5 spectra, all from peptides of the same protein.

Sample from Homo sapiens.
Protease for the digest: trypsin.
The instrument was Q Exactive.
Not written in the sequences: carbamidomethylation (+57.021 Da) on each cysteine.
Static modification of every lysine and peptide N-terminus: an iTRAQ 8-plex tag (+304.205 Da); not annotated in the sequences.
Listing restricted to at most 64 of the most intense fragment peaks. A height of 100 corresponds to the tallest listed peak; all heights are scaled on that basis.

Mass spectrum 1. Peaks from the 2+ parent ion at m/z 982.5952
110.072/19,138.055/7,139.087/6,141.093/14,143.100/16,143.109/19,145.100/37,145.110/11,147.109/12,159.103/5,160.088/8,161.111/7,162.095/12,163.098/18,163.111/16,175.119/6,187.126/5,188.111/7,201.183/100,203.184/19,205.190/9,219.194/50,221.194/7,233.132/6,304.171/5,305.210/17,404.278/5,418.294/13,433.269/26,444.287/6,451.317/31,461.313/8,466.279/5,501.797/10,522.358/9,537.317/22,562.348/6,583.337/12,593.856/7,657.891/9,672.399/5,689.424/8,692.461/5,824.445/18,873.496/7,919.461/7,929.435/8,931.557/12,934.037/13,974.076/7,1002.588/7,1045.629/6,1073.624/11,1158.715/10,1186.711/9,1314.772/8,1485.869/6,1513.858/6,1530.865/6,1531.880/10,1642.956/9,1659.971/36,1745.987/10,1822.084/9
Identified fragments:
305.210 → cleaved tag
451.317 → y1
461.313 → b1
501.797 → b6^2
522.358 → y2
537.317 → b7^2
593.856 → b8^2
657.891 → b9^2
672.399 → b3-NH3
689.424 → b3
931.557 → b5
974.076 → precursor-NH3^2
1002.588 → b6
1045.629 → a7
1073.624 → b7
1158.715 → a8
1186.711 → b8
1314.772 → b9
1485.869 → y11-H2O
1513.858 → b11
Best candidate: RVELEAALQQAK (0.90)

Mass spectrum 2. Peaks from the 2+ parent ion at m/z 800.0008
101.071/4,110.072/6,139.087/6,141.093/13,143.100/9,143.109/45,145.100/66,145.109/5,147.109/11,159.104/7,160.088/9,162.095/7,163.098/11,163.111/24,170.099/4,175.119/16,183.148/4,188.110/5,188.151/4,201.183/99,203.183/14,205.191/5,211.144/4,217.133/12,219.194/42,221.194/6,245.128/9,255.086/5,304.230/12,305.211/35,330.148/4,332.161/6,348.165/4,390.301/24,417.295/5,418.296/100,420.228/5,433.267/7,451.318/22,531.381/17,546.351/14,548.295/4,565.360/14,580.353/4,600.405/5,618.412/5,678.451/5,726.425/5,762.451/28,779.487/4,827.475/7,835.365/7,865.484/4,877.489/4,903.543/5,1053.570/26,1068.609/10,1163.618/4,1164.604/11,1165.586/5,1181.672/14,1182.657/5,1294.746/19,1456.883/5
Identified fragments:
305.211 → cleaved tag
390.301 → a1
418.296 → b1
451.318 → y1
531.381 → b2
565.360 → y2
600.405 → b3-H2O
618.412 → b3
678.451 → y3
779.487 → y4
903.543 → b6-H2O
1068.609 → y7
Best candidate: IISTTTLNK (0.99)

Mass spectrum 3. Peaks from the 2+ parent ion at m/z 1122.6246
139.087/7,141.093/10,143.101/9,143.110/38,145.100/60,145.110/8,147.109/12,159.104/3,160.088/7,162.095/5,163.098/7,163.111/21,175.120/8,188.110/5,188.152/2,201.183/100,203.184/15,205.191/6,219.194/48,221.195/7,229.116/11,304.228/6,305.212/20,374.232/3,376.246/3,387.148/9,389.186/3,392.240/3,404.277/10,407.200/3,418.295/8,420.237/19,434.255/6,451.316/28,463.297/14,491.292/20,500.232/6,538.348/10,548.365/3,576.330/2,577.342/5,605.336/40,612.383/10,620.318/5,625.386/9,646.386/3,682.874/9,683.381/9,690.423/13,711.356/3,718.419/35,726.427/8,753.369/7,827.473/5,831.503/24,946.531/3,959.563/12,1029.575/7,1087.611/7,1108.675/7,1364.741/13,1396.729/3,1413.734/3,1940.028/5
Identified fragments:
305.212 → cleaved tag
451.316 → y1
463.297 → a1
491.292 → b1
538.348 → y2
577.342 → a2
605.336 → b2
625.386 → y3
690.423 → a3
718.419 → b3
726.427 → y4
827.473 → y5
831.503 → b4
959.563 → b5
1029.575 → y7
1087.611 → b6
1396.729 → y10-NH3
1413.734 → y10
Best candidate: WNLLQQQTTTTSSK (0.99)

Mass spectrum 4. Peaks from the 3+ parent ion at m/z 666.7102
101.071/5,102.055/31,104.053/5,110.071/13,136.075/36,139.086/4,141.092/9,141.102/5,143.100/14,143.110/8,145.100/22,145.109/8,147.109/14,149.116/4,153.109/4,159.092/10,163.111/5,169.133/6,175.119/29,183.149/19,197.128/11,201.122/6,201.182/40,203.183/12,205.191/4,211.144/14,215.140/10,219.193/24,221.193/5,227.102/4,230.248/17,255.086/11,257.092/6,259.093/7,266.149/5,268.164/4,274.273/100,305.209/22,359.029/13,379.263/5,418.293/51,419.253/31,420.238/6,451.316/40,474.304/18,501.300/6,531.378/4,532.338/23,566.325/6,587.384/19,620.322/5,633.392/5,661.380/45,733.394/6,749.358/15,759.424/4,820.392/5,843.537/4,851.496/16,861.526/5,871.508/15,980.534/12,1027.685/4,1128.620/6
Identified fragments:
102.055 → E immonium
136.075 → Y immonium
175.119 → y1
305.209 → cleaved tag
419.253 → b1
474.304 → y4
532.338 → b2
587.384 → y5
633.392 → a3
661.380 → b3
851.496 → y7
871.508 → b5
980.534 → y8
Best candidate: NLEPLFETYLSVLR (0.99)

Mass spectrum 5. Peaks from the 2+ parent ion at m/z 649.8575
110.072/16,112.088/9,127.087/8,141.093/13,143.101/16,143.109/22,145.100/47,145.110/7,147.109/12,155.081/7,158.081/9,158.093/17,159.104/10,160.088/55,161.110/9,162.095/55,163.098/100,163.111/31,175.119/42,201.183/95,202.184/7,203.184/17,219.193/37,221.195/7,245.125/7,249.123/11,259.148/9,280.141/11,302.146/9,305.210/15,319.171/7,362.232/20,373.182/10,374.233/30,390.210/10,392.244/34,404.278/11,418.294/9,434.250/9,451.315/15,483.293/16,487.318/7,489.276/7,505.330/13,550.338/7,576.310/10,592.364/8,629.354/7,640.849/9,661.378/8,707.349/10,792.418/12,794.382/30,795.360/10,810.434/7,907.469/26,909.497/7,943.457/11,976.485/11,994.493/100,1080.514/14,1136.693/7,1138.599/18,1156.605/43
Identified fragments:
112.088 → R-NH3 immonium
158.093 → y1-NH3
175.119 → y1
245.125 → y2-NH3
280.141 → y6-NH3^2
302.146 → y3-NH3
305.210 → cleaved tag
319.171 → y3
373.182 → y4-NH3
390.210 → y4
392.244 → b1
487.318 → b2-H2O
489.276 → y5
505.330 → b2
576.310 → y6
592.364 → b3
640.849 → precursor-H2O^2
707.349 → y7
792.418 → b5-H2O
794.382 → y8
810.434 → b5
907.469 → y9
909.497 → b6
Best candidate: SISMSVAGSR (0.99)

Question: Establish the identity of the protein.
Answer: Keratin, type II cytoskeletal 4 (KRT4, P19013).

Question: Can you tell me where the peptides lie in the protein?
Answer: SISMSVAGSR (60-69), WNLLQQQTTTTSSK (169-182), NLEPLFETYLSVLR (183-196), RVELEAALQQAK (401-412), IISTTTLNK (510-518).

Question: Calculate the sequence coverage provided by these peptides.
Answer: 59/520 residues (11%).